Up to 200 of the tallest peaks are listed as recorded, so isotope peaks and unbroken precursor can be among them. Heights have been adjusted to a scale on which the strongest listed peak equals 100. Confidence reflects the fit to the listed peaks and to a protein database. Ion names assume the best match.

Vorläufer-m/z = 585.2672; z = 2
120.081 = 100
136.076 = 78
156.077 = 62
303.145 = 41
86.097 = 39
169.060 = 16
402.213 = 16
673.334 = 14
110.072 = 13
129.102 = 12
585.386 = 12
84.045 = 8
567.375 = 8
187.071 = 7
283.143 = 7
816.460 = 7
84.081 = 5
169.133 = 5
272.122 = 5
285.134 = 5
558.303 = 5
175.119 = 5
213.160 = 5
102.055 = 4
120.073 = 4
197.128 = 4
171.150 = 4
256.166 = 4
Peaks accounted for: y1 at 156.077; y2 at 303.145; y3 at 402.213; y5 at 558.303; y6 at 673.334; b2 at 187.071; y2-18 at 285.134; b2-18 at 169.060; a1 at 102.055; int. GVV at 256.166; int. DGV at 272.122; imm. E-18 at 84.045; imm. H at 110.072; imm. F at 120.081; imm. Y at 136.076
Proposed peptide: EGFYDGVVFH, confident
Matched intensity: 76%; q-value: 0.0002; From protein: Peptidyl-prolyl cis-trans isomerase (CCNA_01655, A0A0H3C7Y1); Residues: 40-49; Species: Caulobacter vibrioides; Observed mass: 1168.520 Da; Cleavage: one end was not made by the enzyme

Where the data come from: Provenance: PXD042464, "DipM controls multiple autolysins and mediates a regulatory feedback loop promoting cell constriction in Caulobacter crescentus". Species sampled: Caulobacter vibrioides. Sample details: strain: NA1000 derivative; material: cells; extract: anti-FLAG co-immunoprecipitation after formaldehyde crosslinking. The peptides come from proteins digested with trypsin. The fragmentation method was HCD, and the measurements were made on Q Exactive Plus.